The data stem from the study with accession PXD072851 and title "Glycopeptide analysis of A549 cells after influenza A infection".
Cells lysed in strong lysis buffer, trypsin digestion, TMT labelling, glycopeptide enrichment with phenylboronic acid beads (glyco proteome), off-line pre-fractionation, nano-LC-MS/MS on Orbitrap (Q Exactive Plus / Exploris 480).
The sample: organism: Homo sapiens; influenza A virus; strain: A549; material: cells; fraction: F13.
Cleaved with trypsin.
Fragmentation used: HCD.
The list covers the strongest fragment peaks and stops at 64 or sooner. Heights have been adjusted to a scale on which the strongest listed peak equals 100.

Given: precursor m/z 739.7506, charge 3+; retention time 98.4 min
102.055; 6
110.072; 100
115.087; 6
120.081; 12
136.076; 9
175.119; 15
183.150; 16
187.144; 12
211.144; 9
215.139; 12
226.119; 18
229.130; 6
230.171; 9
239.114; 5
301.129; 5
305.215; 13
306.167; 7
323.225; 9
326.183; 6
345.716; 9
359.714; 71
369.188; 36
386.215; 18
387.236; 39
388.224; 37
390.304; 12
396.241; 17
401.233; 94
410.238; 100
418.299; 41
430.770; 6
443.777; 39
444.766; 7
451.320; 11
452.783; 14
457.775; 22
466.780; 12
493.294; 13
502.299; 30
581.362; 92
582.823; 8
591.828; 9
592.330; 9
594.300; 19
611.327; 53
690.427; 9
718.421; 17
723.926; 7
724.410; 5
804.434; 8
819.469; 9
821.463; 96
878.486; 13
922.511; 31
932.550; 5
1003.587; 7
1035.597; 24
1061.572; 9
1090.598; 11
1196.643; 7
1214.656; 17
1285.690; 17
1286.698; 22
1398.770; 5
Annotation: none made
ID: none found
Precursor neutral mass: 2216.230 Da